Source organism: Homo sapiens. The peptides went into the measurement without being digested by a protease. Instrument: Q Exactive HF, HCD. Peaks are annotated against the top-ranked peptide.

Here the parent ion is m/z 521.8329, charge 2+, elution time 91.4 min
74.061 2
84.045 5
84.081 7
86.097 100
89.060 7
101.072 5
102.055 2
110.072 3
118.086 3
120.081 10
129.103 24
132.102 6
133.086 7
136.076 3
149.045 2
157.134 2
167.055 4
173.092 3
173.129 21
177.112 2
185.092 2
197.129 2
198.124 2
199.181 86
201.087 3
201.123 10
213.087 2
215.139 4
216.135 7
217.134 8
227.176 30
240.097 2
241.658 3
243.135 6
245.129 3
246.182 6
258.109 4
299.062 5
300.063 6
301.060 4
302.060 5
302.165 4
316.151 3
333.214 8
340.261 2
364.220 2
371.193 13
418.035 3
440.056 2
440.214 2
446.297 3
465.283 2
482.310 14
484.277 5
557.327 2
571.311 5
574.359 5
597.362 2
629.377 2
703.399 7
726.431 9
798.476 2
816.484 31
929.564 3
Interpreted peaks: y1 +V 118.086; y2 +K 246.182; y3 +S 333.214; y4 +L 446.297; y6 +QE 703.399; y7 +I 816.484; y8 +L 929.564; y8(2+) 465.283; b2 +LL 227.176; b3 +I 340.261; b5 +QE 597.362; y4-NH3(2+) 215.139; y5-H2O 557.327; y7-H2O 798.476; a2 199.181; internal LS-CO 173.129; internal SK-H2O 198.124; internal LS 201.123; internal SK 216.135; internal QE-H2O 240.097; internal EL 243.135; internal QE 258.109; internal IQE 371.193; internal LIQE 484.277; imm. E-H2O 84.045; imm. K-NH3 84.081; imm. L/I 86.097; imm. Q 101.072; imm. E 102.055
Peptide matches: {"LLIQELSKV": "98%"}
Modifications: none; Molecular formula: C48H87N11O14; Monoisotopic mass: 1041.6434 Da; Error: +7.5 ppm; Backbone bonds with an ion: 7 of 8; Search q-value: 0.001; Source protein: Mediator of RNA polymerase II transcription subunit 10 (MED10, Q9BTT4); Residues: 108-116; Organism: Homo sapiens; Neutral mass: 1041.651 Da; Residues the ladder does not order: Q4-E5